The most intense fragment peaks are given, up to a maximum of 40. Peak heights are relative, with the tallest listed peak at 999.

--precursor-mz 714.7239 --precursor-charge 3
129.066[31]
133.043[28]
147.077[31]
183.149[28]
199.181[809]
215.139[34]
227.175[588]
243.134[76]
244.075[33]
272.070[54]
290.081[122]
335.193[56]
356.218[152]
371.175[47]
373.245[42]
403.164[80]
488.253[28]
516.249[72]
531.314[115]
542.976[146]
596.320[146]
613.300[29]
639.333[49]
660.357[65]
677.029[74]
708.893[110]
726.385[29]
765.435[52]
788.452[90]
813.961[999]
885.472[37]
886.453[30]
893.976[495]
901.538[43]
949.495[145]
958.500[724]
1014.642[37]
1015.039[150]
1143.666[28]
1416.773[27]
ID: ILEC[Carbamidomethyl]PIC[Carbamidomethyl]LELIKEPVSTK
Posterior probability: 99%
Modified residues: carbamidomethylation on C4 and carbamidomethylation on C7; Molecular formula: C95H164N22O29S2; Calculated monoisotopic mass: 2141.1476 Da; Mass error: +1.1 ppm; Matched intensity: 93%; Bond coverage: 12 of 17
Peak labels: [(133.043, "imm(C(cam))"), (199.181, "a2"), (215.139, "int LE-CO"), (227.175, "b2"), (243.134, "int LE"), (272.070, "int EC[Carbamidomethyl]-H2O"), (290.081, "int EC[Carbamidomethyl]"), (335.193, "y3"), (356.218, "b3"), (371.175, "int C[Carbamidomethyl]PI"), (403.164, "int LEC[Carbamidomethyl]"), (488.253, "a4"), (516.249, "b4"), (531.314, "y5"), (596.320, "y15³⁺"), (613.300, "b5"), (639.333, "y16³⁺"), (660.357, "y6"), (677.029, "y17³⁺"), (708.893, "y12²⁺"), (726.385, "b6"), (765.435, "y13²⁺"), (788.452, "y7"), (813.961, "y14²⁺"), (893.976, "y15²⁺"), (901.538, "y8"), (949.495, "y16-H2O²⁺"), (958.500, "y16²⁺"), (1015.039, "y17²⁺"), (1143.666, "y10"), (1416.773, "y12")]

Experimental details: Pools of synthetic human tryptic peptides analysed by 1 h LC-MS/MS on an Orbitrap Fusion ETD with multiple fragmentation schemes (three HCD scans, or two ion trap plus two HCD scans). Sample conditions: run type: standard. The technique used to fragment the peptides was HCD. Sample: chemically synthesised peptides.